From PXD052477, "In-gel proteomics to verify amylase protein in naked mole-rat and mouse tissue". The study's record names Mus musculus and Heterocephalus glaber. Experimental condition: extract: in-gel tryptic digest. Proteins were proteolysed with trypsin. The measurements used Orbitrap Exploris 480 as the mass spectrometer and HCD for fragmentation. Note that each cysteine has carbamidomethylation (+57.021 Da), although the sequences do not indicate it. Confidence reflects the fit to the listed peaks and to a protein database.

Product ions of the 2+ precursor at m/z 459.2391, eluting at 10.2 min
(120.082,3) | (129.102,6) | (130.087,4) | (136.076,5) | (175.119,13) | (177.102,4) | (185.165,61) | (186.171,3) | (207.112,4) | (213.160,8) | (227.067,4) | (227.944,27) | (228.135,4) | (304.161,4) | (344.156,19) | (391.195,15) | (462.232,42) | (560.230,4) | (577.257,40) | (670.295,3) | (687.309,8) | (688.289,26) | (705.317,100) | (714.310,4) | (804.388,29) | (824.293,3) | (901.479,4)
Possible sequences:
* IVQDASER, 50%
* LVQDASER, 50%
These differ only by I and L, which have the same mass.
Observed mass: 916.464 Da
Peaks accounted for for the leading candidate: 705.317: y6; 185.165: a2; 462.232: y4; 577.257: y5; 804.388: y7; 688.289: y6-NH3; 344.156: y6-H2O++; 391.195: y3; 175.119: y1; 213.160: b2; 687.309: y6-H2O; 560.230: y5-NH3; 228.135: int VQ; 304.161: y2